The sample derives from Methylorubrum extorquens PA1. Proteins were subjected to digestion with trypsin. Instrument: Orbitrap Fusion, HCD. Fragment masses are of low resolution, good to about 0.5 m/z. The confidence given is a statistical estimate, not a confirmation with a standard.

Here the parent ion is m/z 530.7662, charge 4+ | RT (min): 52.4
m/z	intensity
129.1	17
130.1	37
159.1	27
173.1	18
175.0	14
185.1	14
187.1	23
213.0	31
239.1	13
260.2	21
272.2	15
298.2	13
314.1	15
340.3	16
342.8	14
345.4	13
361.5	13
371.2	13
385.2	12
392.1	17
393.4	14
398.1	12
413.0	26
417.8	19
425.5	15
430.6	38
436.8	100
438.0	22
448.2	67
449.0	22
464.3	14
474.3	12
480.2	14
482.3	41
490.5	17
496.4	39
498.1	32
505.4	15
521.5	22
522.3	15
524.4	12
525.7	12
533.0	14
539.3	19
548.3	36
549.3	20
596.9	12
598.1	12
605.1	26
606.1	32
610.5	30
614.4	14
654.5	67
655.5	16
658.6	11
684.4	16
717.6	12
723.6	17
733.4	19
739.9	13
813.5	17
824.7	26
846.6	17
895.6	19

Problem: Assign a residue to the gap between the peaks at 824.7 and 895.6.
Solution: The gap equals 70.9 and corresponds to alanine (A), which has a residue mass of 71.0.

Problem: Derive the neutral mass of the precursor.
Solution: Computed: 2119.036 Da. Method: (m/z − 1.00728) × 4.

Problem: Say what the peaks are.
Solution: 175.0 y1, 345.4 y3, 482.3 y4, 610.5 y5, 723.6 y6, 824.7 y7, 413.0 y7^2, 895.6 y8, 448.2 y8^2, 498.1 y9^2, 548.3 y10^2, 606.1 y11^2, 654.5 y12^2, 436.8 y12^3, 187.1 b2, 213.0 b4^2, 813.5 b7, 260.2 a3, 159.1 imm(W)

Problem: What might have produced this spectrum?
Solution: GETHTWTPDTVATLQHAVR
Certainty: confident

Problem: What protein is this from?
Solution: Glutamate synthase [NADPH] large chain (gltB, A0AAX3WCW4), residues 843 to 861; number of other genes with the same peptide: 1.